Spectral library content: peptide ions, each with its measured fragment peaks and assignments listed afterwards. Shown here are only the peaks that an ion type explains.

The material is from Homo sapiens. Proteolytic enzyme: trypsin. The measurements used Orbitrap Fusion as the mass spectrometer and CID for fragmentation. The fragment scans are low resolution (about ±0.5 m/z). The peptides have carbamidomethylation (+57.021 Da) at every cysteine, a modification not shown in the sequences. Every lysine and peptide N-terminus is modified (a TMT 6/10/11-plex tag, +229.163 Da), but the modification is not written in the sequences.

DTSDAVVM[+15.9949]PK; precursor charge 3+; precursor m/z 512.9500
<pre>
310.74; 22 (y3²⁺)
360.44; 39 (b5²⁺ or y4²⁺)
376.30; 17 (y1)
377.29; 6 (y1+i)
409.77; 25 (y5²⁺ or b6²⁺)
446.14; 5 (b2)
459.37; 81 (b7²⁺)
473.29; 100 (y2)
474.39; 19 (y2+i)
532.88; 79 (b8²⁺)
620.37; 27 (y3)
621.46; 8 (y3+i)
719.29; 14 (y4 or b5)
818.19; 33 (b6 or y5)
917.26; 9 (b7)
</pre>
How sure: 99%

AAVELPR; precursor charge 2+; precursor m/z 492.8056
<pre>
175.07; 9 (y1)
255.16; 17 (y2-NH3)
272.08; 9 (y2)
301.18; 8 (b1)
372.45; 14 (b2)
385.28; 56 (y3)
386.38; 9 (y3+i)
471.61; 65 (b3)
483.97; 38 (precursor-H2O²⁺)
514.37; 7 (y4)
600.34; 100 (b4)
601.38; 11 (b4+i)
613.36; 7 (y5)
684.33; 14 (y6)
713.33; 46 (b5)
810.54; 6 (b6)
</pre>
How sure: 99%

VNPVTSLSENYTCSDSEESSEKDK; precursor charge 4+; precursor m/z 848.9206
<pre>
376.28; 13 (y1)
443.29; 13 (b2)
639.40; 16 (b4)
640.90; 15 (y7²⁺)
740.30; 21 (b5)
749.00; 18 (y9²⁺)
767.60; 7 (b12²⁺)
789.59; 9 (y16³⁺)
809.29; 14 (b6-H2O)
827.42; 19 (b6)
930.04; 51 (y12²⁺)
980.89; 79 (y13²⁺)
992.39; 100 (b16²⁺)
1052.86; 8 (y14-H2O²⁺)
1061.96; 28 (y14²⁺)
1119.48; 22 (y15²⁺)
1183.86; 8 (y16²⁺)
1227.27; 39 (y17²⁺)
</pre>
How sure: 99%

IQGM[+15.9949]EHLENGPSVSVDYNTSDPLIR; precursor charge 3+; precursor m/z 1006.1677
<pre>
471.47; 9 (b6²⁺ or b2)
498.34; 46 (y4)
499.25; 16 (y4+i)
592.40; 14 (b8²⁺)
677.66; 12 (b10²⁺)
740.32; 8 (y13²⁺)
819.76; 7 (b13²⁺)
853.98; 14 (b14-H2O²⁺)
863.14; 19 (b14²⁺)
903.32; 15 (b15-H2O²⁺)
915.16; 10 (y8)
970.27; 30 (b16²⁺)
1078.20; 13 (y9)
1079.14; 9 (y9+i)
1108.72; 12 (b18²⁺)
1183.31; 7 (b8)
1193.31; 23 (y10)
1194.45; 18 (y10+i)
1260.46; 100 (b21²⁺)
1292.34; 7 (y11)
1297.45; 8 (b9)
1379.54; 31 (y12)
1380.61; 26 (y12+i)
</pre>
How sure: 99%